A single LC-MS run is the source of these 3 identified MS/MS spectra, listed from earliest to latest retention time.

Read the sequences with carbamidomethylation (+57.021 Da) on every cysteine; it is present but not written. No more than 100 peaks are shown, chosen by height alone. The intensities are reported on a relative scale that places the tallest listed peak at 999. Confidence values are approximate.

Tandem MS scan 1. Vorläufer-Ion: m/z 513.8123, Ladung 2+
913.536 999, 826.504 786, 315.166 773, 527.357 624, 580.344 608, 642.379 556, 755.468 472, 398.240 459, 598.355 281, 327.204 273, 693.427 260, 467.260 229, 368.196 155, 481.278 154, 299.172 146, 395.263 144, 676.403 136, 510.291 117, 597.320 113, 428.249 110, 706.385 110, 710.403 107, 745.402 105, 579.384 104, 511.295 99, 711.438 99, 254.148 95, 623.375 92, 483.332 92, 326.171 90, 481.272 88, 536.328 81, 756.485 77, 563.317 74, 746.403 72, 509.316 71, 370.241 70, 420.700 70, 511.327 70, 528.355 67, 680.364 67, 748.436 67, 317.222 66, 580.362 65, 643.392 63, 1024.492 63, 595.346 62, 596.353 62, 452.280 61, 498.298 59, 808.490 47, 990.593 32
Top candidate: ISAIDPLIGK
Est. probability: 99%
Close rivals: none found
PTMs: none
Intensity explained: 41%
Backbone bonds with an ion: 7 of 9
Residues the ladder does not order: I8-K10
Ion assignments:
254.15: b3-H2O
317.22: y3
326.17: int(IDP)
527.36: y5
528.36: y5 13C
597.32: b6
642.38: y6
710.40: b7
755.47: y7
808.49: y8-H2O
826.50: y8
913.54: y9

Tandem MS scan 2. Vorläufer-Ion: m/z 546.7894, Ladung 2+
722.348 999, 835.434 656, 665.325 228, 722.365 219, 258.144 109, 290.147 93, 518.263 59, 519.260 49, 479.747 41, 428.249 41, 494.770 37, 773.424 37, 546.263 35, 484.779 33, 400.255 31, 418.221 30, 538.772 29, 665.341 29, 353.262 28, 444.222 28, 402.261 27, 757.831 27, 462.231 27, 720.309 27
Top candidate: SGIIGFIDDR
Est. probability: 99%
Close rivals: none found
PTMs: none
Intensity explained: 77%
Backbone bonds with an ion: 5 of 9
Residues the ladder does not order: S1-I3, I7-D8, D9-R10
Ion assignments:
258.14: b3
290.15: y2
400.26: a5
418.22: y7²⁺
428.25: b5
518.26: y4
665.33: y5
722.35: y6
835.43: y7

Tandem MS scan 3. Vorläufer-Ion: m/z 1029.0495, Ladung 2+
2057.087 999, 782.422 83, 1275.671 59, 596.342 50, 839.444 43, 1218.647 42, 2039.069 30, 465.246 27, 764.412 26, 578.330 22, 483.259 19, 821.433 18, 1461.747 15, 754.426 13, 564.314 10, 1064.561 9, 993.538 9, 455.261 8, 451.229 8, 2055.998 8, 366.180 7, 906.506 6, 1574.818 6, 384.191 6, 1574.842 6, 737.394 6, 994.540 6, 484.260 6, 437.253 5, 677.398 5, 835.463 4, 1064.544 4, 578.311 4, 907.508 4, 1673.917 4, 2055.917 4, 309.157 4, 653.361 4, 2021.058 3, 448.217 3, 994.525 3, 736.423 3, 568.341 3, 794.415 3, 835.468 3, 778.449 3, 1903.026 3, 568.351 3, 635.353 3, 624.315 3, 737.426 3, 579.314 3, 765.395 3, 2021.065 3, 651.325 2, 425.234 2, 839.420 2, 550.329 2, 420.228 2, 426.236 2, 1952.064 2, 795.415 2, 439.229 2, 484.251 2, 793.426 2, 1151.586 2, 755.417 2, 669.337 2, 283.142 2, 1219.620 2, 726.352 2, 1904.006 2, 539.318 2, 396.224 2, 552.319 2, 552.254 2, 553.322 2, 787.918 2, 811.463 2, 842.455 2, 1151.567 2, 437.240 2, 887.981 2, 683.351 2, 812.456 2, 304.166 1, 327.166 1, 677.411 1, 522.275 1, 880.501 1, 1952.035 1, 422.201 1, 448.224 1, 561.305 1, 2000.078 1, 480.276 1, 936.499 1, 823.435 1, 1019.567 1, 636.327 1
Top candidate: GPQTVLWGPGASAGTILFER
Est. probability: 90%
Close rivals: none found
PTMs: none
Intensity explained: 90%
Backbone bonds with an ion: 17 of 19
Residues the ladder does not order: G10-A11, E19-R20
Ion assignments:
283.14: b3
304.17: y2
309.16: int(PQT-H2O)
327.17: int(PQT)
366.18: b4-H2O
384.19: b4
426.24: int(PQTV)
451.23: y3
455.26: a5
465.25: b5-H2O
483.26: b5
484.26: b5 13C
539.32: int(PQTVL)
561.31: y11²⁺
564.31: y4
578.33: b6-H2O
596.34: b6
677.40: y5
754.43: a7
764.41: b7-H2O
765.40: b7-NH3
778.45: y6
782.42: b7
787.92: y15²⁺
821.43: b8-H2O
835.47: y7
839.44: b8
887.98: y17²⁺
906.51: y8
907.51: y8 13C
936.50: b9
993.54: y9
994.54: y9 13C
1064.56: b11
1151.59: b12
1218.65: y12
1275.67: y13
1461.75: y14
1574.84: y15
1673.92: y16
1903.03: y18
2000.08: y19
2057.09: prec

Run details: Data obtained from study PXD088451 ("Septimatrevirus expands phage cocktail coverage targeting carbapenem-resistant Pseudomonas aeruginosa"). The peptides result from digestion with trypsin. The mass spectrometer was timsTOF HT.